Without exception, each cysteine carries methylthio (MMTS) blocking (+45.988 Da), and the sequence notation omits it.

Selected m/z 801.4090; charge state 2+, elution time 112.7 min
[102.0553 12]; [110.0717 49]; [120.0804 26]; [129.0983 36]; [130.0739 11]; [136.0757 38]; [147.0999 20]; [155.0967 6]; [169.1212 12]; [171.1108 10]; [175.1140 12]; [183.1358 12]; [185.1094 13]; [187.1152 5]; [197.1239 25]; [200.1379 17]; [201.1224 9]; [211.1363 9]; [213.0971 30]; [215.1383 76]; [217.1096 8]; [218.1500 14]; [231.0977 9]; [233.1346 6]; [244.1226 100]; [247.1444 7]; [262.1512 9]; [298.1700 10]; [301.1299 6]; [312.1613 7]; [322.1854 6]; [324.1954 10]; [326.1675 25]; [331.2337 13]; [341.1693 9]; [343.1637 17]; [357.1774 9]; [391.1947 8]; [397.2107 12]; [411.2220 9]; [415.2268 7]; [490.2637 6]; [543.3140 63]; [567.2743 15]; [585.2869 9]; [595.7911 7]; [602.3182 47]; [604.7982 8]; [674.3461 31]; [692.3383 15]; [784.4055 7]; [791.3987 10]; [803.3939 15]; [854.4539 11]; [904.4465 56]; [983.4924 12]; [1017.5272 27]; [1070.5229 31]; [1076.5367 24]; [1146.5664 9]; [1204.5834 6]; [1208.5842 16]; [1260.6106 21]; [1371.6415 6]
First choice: ELVNEITEMPDIAK [very strong]
PTMs: none
Calculated monoisotopic mass: 1600.8018 Da
Bonds covered: 9 of 13
Stretches of unproven order: E1-V3, P10-D11, A13-K14
What each peak is:
[102.0553 12] [a1]; [110.0717 49] [none]; [120.0804 26] [none]; [129.0983 36] [none]; [130.0739 11] [none]; [136.0757 38] [none]; [147.0999 20] [none]; [155.0967 6] [none]; [169.1212 12] [none]; [171.1108 10] [none]; [175.1140 12] [none]; [183.1358 12] [none]; [185.1094 13] [none]; [187.1152 5] [none]; [197.1239 25] [none]; [200.1379 17] [y2-H2O]; [201.1224 9] [y2-NH3]; [211.1363 9] [none]; [213.0971 30] [none]; [215.1383 76] [a2]; [217.1096 8] [none]; [218.1500 14] [y2]; [231.0977 9] [none]; [233.1346 6] [none]; [244.1226 100] [none]; [247.1444 7] [none]; [262.1512 9] [none]; [298.1700 10] [none]; [301.1299 6] [none]; [312.1613 7] [none]; [322.1854 6] [none]; [324.1954 10] [b3-H2O]; [326.1675 25] [none]; [331.2337 13] [y3]; [341.1693 9] [none]; [343.1637 17] [int(VNE)]; [357.1774 9] [int(NEI)]; [391.1947 8] [none]; [397.2107 12] [int(PDIA)]; [411.2220 9] [none]; [415.2268 7] [none]; [490.2637 6] [none]; [543.3140 63] [y5]; [567.2743 15] [b5-H2O]; [585.2869 9] [b5]; [595.7911 7] [none]; [602.3182 47] [none]; [604.7982 8] [none]; [674.3461 31] [y6]; [692.3383 15] [none]; [784.4055 7] [none]; [791.3987 10] [none]; [803.3939 15] [y7]; [854.4539 11] [none]; [904.4465 56] [y8]; [983.4924 12] [none]; [1017.5272 27] [y9]; [1070.5229 31] [none]; [1076.5367 24] [none]; [1146.5664 9] [y10]; [1204.5834 6] [none]; [1208.5842 16] [none]; [1260.6106 21] [y11]; [1371.6415 6] [none]

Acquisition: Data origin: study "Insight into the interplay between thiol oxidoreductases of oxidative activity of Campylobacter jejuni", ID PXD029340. Sample origin: Campylobacter jejuni subsp. jejuni 81116. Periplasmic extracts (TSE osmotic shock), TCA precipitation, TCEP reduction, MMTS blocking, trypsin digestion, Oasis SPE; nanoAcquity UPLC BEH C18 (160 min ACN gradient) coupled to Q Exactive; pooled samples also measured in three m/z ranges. Sample conditions: strain: 81116; genome: CP000814; material: cells; extract: periplasmic proteins (osmotic shock, TCA precipitation); medium: BHI with 5% fetal bovine serum; time: 16-18 h; setting: microaerobic, 37 °C. For digestion, trypsin was used. The data come from Q Exactive.